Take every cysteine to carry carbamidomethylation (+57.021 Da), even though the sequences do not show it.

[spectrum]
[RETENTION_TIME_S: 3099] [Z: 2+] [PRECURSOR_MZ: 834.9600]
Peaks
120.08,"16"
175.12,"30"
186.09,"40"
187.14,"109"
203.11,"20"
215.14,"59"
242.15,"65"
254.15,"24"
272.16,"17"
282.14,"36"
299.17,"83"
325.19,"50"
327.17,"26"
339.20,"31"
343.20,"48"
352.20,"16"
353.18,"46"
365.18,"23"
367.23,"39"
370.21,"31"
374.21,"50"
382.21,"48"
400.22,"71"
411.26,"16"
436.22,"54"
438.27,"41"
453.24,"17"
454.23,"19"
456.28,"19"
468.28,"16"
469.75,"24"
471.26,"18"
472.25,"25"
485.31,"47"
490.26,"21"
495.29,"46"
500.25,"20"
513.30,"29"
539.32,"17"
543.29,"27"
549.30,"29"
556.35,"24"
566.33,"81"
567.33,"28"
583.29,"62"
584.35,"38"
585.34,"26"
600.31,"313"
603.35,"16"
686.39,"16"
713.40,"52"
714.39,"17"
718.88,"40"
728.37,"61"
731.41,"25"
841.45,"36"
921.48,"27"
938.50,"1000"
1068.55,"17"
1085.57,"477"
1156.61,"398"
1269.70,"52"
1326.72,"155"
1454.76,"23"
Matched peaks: 175.12 (y1), 374.21 (y3), 600.31 (y5), 728.37 (y6), 841.45 (y7), 938.50 (y8), 469.75 (y8^2), 1085.57 (y9), 543.29 (y9^2), 1156.61 (y10), 1269.70 (y11), 1326.72 (y12), 1454.76 (y13), 215.14 (b2), 343.20 (b3), 400.22 (b4), 513.30 (b5), 731.41 (b7), 583.29 (y5-NH3), 921.48 (y8-NH3), 1068.55 (y9-NH3), 718.88 (y13-H2O^2), 325.19 (b3-H2O), 382.21 (b4-H2O), 495.29 (b5-H2O), 566.33 (b6-H2O), 713.40 (b7-H2O), 187.14 (a2), 485.31 (a5), 186.09 (internal QG), 242.15 (internal LQ), 299.17 (internal LQG), 339.20 (internal PLQ), 370.21 (internal QGLA), 120.08 (Imm-F)
Candidate: TLQGLAFPLQPEAQR
Confidence: 99%
Mods: none
Elemental formula: C75H121N21O22
Theoretical neutral mass: 1667.8995 Da
Mass error: +3.6 ppm
Explained intensity: 84%
Protein's organism: Homo sapiens
Precursor neutral mass: 1667.905 Da
Stretches of unproven order: T1-L2, P11-E12, A13-Q14

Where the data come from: Derived from Homo sapiens. Method used for fragmentation: HCD.